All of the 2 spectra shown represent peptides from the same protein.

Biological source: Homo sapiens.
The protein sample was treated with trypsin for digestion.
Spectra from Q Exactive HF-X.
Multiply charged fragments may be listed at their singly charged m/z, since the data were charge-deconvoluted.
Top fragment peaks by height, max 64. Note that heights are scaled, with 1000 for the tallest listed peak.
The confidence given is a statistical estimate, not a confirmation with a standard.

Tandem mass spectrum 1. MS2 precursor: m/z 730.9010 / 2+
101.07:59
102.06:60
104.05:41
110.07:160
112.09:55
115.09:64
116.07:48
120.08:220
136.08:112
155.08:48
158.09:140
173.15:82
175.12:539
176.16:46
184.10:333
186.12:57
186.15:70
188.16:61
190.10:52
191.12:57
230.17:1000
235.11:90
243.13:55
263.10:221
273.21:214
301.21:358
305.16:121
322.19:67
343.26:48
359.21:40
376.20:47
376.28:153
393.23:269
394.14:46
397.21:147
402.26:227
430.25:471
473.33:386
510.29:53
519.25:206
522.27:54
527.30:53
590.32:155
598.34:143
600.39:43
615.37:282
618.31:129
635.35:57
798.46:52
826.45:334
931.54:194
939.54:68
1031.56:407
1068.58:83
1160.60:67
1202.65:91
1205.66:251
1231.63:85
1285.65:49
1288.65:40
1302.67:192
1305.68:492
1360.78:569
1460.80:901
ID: (+229.16)-AEPAK(+100.02)IEAFR 90%
Ions assigned:
101.07:59 ?
102.06:60 Imm-E
104.05:41 ?
110.07:160 ?
112.09:55 Imm-R-NH3
115.09:64 ?
116.07:48 ?
120.08:220 Imm-F
136.08:112 ?
155.08:48 ?
158.09:140 y1-NH3
173.15:82 ?
175.12:539 y1
176.16:46 ?
184.10:333 ?
186.12:57 ?
186.15:70 ?
188.16:61 ?
190.10:52 ?
191.12:57 ?
230.17:1000 whole tag
235.11:90 ?
243.13:55 ?
263.10:221 ?
273.21:214 a1
301.21:358 b1
305.16:121 y2-NH3
322.19:67 y2
343.26:48 ?
359.21:40 ?
376.20:47 y3-NH3
376.28:153 ?
393.23:269 y3
394.14:46 ?
397.21:147 internal-PAK(+100.02)
402.26:227 a2
430.25:471 b2
473.33:386 ?
510.29:53 internal-PAK(+100.02)I
519.25:206 ?
522.27:54 y4
527.30:53 b3
590.32:155 ?
598.34:143 b4
600.39:43 ?
615.37:282 ?
618.31:129 ?
635.35:57 y5
798.46:52 a5
826.45:334 b5
931.54:194 ?
939.54:68 b6
1031.56:407 y8
1068.58:83 b7
1160.60:67 y9
1202.65:91 ?
1205.66:251 ?
1231.63:85 ?
1285.65:49 ?
1288.65:40 ?
1302.67:192 ?
1305.68:492 ?
1360.78:569 ?
1460.80:901 precursor

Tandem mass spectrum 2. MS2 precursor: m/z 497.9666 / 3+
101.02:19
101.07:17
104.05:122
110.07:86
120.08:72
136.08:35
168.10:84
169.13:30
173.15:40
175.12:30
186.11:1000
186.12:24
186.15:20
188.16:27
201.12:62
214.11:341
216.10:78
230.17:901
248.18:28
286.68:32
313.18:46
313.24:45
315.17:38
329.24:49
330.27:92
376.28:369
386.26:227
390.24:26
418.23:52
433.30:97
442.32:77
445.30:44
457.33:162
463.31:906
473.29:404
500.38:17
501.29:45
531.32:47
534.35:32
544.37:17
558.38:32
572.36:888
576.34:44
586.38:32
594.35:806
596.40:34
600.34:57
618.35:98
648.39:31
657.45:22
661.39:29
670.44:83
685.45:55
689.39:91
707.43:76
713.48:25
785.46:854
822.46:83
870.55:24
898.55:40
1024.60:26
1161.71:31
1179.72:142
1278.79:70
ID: (+229.16)-IVK(+100.02)DLMSK(+229.16) 90%
Ions assigned:
101.02:19 ?
101.07:17 ?
104.05:122 Imm-M
110.07:86 ?
120.08:72 ?
136.08:35 ?
168.10:84 ?
169.13:30 ?
173.15:40 ?
175.12:30 ?
186.11:1000 ?
186.12:24 ?
186.15:20 ?
188.16:27 ?
201.12:62 ?
214.11:341 ?
216.10:78 ?
230.17:901 whole tag
248.18:28 ?
286.68:32 ?
313.18:46 ?
313.24:45 ?
315.17:38 ?
329.24:49 ?
330.27:92 ?
376.28:369 y1
386.26:227 ?
390.24:26 ?
418.23:52 ?
433.30:97 ?
442.32:77 b2
445.30:44 y2-H2O
457.33:162 ?
463.31:906 y2
473.29:404 ?
500.38:17 ?
501.29:45 ?
531.32:47 ?
534.35:32 ?
544.37:17 ?
558.38:32 ?
572.36:888 ?
576.34:44 y3-H2O
586.38:32 ?
594.35:806 y3
596.40:34 ?
600.34:57 ?
618.35:98 ?
648.39:31 ?
657.45:22 ?
661.39:29 ?
670.44:83 b3
685.45:55 ?
689.39:91 ?
707.43:76 y4
713.48:25 ?
785.46:854 b4
822.46:83 y5
870.55:24 a5
898.55:40 b5
1024.60:26 ?
1161.71:31 ?
1179.72:142 ?
1278.79:70 ?

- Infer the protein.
  Phosphoglycerate kinase 1 (PGK1, P00558).

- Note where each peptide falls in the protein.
  AEPAKIEAFR (142-151), IVKDLMSK (265-272).

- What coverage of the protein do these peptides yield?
  18 of the 417 residues, or 4%.